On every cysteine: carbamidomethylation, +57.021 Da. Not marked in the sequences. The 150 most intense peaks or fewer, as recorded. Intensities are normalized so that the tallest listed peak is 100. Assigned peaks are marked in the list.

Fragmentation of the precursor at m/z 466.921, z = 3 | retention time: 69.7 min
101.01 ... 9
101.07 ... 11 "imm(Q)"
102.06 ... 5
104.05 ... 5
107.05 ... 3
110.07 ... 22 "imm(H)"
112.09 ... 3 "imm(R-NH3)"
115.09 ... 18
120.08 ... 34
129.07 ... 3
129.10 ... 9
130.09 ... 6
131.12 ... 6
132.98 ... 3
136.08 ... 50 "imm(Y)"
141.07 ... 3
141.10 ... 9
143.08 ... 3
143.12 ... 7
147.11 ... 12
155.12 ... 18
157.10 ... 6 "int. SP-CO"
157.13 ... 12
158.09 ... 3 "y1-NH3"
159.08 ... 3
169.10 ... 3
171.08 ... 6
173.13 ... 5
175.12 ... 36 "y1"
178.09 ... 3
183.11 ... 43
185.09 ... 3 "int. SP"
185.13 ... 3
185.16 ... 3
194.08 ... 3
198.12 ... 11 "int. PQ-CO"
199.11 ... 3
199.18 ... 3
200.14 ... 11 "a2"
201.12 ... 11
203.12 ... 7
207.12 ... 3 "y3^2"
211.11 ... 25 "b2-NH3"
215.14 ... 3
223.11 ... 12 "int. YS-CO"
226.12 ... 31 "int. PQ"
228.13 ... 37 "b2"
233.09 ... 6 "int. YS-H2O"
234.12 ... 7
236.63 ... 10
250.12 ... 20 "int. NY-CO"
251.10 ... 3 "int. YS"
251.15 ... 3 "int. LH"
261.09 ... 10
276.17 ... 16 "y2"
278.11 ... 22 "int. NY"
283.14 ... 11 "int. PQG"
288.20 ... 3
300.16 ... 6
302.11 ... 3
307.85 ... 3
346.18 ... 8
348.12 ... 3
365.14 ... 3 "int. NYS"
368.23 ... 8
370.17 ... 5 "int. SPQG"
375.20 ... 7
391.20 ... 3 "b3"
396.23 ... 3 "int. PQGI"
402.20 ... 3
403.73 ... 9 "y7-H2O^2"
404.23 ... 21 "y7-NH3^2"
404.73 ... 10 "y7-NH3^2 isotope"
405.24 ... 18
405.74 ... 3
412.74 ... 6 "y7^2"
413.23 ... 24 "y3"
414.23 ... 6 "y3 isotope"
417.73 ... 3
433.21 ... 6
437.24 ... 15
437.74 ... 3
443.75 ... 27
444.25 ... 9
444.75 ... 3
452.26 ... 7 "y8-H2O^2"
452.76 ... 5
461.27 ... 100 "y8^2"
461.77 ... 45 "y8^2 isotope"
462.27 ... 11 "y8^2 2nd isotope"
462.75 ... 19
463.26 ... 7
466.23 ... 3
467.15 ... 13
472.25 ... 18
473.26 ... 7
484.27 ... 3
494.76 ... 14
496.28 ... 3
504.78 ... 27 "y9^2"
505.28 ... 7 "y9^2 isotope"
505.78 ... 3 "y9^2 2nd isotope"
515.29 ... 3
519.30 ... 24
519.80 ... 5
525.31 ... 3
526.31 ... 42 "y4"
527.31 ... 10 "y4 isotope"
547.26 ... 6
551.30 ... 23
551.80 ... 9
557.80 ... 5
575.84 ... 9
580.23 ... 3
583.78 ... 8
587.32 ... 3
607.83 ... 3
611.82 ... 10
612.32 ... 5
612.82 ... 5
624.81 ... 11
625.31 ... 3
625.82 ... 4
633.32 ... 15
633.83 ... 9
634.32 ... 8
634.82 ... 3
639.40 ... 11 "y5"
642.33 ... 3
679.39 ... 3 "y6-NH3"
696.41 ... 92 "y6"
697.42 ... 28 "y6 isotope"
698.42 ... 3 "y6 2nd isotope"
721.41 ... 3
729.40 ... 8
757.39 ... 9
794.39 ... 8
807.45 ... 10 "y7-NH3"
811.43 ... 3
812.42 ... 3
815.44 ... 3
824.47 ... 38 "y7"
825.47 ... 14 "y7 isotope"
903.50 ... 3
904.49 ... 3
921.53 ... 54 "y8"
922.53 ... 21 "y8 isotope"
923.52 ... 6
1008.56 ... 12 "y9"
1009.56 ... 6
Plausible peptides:
1) LNYSPQGILHTR - confident
Modified residues: none
Calculated monoisotopic mass: 1397.7415 Da
Matched intensity: 57%
Backbone bonds with an ion: 10 of 11
Source protein: Aldehyde oxidase (AOX1, Q06278)
Species: Homo sapiens
Neutral mass: 1397.741 Da
Residues whose order the peaks leave open: L1-N2

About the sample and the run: The biological source of the sample is Homo sapiens. The sample: method: Q Exactive, LC-MS/MS. Fragmentation mode: HCD.